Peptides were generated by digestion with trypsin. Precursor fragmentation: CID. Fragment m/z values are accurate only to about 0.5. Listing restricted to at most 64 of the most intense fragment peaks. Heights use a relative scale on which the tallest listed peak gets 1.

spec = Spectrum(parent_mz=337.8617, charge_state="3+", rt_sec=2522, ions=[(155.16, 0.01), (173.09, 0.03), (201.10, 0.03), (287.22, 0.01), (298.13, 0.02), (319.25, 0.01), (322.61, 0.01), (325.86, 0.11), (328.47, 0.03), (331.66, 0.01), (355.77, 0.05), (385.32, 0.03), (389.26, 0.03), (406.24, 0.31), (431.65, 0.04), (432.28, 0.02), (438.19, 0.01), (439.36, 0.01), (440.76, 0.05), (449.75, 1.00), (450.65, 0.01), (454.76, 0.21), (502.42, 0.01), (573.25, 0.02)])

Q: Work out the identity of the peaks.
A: [(389.26, "y3"), (573.25, "y5"), (406.24, "y7^2"), (449.75, "y8^2"), (201.10, "b2"), (440.76, "y8-H2O^2"), (173.09, "a2")]

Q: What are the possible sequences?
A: LSTHAISFK[+8.0142]
Reliability: 0.99